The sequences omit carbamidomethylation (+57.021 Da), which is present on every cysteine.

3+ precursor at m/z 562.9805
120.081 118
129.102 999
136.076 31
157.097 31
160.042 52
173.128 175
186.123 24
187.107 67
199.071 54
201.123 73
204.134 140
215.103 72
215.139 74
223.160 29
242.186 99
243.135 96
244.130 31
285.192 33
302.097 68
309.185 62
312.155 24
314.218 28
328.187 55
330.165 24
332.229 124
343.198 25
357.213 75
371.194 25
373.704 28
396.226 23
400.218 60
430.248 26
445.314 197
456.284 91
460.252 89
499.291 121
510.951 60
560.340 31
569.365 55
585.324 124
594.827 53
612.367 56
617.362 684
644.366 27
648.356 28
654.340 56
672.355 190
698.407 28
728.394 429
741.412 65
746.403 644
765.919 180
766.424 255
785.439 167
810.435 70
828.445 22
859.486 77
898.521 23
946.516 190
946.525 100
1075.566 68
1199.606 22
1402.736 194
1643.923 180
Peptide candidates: {"[Carbamyl]-IKDVLESLEGDLKGK": "fairly confident, 85%"}
Calculated mass: 1685.9200 Da | Intensity explained: 80% | Bonds covered: 13 of 14 | Observed mass: 1685.920 Da | Order taken from the database: G14-K15
Peak labels: 129.102 a1 | 157.097 b1 | 173.128 internal SL-CO | 186.123 y2-H2O | 187.107 y2-NH3 | 201.123 internal SL | 204.134 y2 | 215.103 internal DV | 215.139 internal LE-CO | 223.160 y4 2+ | 242.186 internal LK | 243.135 internal LE | 244.130 internal KD | 285.192 b2 | 302.097 internal EGD | 309.185 y6 2+ | 312.155 internal LES-H2O | 314.218 y3-H2O | 328.187 internal DVL | 330.165 internal LES | 332.229 y3 | 343.198 internal KDV | 357.213 internal DLK | 373.704 y7 2+ | 400.218 b3 | 430.248 y8 2+ | 445.314 y4 | 456.284 internal KDVL | 499.291 b4 | 510.951 y14 3+ | 560.340 y5 | 594.827 y11 2+ | 612.367 b5 | 617.362 y6 | 644.366 y12 2+ | 728.394 y7-H2O | 741.412 b6 | 746.403 y7 | 765.919 y14 2+ | 766.424 y14 2+ isotope | 810.435 b7-H2O | 828.445 b7 | 859.486 y8 | 946.525 y9 | 1075.566 y10 | 1402.736 y13

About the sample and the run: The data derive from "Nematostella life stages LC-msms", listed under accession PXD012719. The specimen is from Nematostella vectensis. The sample was digested using trypsin. MS used: Q Exactive. Peaks come from MaxQuant's processed lists, in which most multiply charged fragments are given as 1+.